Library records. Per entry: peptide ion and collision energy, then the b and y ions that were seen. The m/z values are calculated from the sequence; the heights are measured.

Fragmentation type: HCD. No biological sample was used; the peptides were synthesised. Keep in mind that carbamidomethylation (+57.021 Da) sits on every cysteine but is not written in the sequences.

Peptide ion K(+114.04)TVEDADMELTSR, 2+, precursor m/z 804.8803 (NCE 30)
(175.119,60) = y1
(262.151,80) = y2
(344.193,240) = b2
(363.199,140) = y3
(443.261,300) = b3
(476.283,190) = y4
(572.304,110) = b4
(605.325,120) = y5
(687.331,60) = b5
(736.366,370) = y6
(758.368,50) = b6
(851.393,250) = y7
(873.395,50) = b7
(922.430,440) = y8
(1037.457,629) = y9
(1166.499,829) = y10
(1265.568,999) = y11
(1347.610,30) = b11
(1366.615,440) = y12

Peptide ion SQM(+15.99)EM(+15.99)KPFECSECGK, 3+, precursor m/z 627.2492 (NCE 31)
(147.113,80) = y1
(204.134,120) = y2
(216.098,769) = b2
(363.133,110) = b3
(364.165,260) = y3
(370.639,70) = y6^2
(432.683,10) = b7^2
(435.160,20) = y7^2
(492.176,20) = b4
(493.208,90) = y4
(557.221,260) = y9^2
(570.739,10) = b9^2
(580.240,320) = y5
(621.268,290) = y10^2
(639.211,30) = b5
(694.786,300) = y11^2
(740.270,480) = y6
(759.307,250) = y12^2
(767.306,20) = b6
(832.825,999) = y13^2
(869.313,330) = y7
(1016.381,140) = y8
(1113.434,879) = y9
(1241.529,80) = y10

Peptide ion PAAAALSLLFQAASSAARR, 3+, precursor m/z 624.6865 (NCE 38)
(169.097,779) = b2
(175.119,310) = y1
(240.134,689) = b3
(311.171,310) = b4
(382.208,120) = b5
(459.249,50) = y9^2
(495.293,30) = b6
(532.783,160) = y10^2
(560.326,30) = y5
(589.325,130) = y11^2
(645.867,140) = y12^2
(647.358,60) = y6
(689.383,519) = y13^2
(718.395,70) = y7
(745.926,440) = y14^2
(781.444,509) = y15^2
(789.433,120) = y8
(816.963,480) = y16^2
(852.481,999) = y17^2
(888.000,849) = y18^2
(917.491,90) = y9
(1064.560,150) = y10
(1177.644,60) = y11
(1377.760,40) = y13

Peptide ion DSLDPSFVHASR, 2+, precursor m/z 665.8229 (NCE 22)
(175.119,20) = y1
(203.066,150) = b2
(262.151,40) = y2
(316.150,100) = b3
(333.188,70) = y3
(431.177,430) = b4
(450.738,999) = y8^2
(470.247,130) = y4
(508.251,250) = y9^2
(528.230,10) = b5
(564.793,160) = y10^2
(569.315,80) = y5
(608.309,140) = y11^2
(615.262,10) = b6
(716.384,30) = y6
(762.330,20) = b7
(803.416,40) = y7
(861.399,40) = b8
(900.469,529) = y8
(998.458,30) = b9
(1015.496,110) = y9
(1069.495,10) = b10

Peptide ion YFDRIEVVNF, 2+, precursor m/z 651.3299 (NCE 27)
(166.086,460) = y1
(280.129,539) = y2
(311.139,40) = b2
(379.198,60) = y3
(412.701,70) = b6^2
(462.235,150) = b7^2
(511.769,30) = b8^2
(568.790,40) = b9^2
(582.267,40) = b4
(695.351,50) = b5
(824.394,440) = b6
(876.494,20) = y7
(923.462,829) = b7
(991.521,60) = y8
(1022.531,999) = b8
(1136.573,270) = b9
(1138.589,330) = y9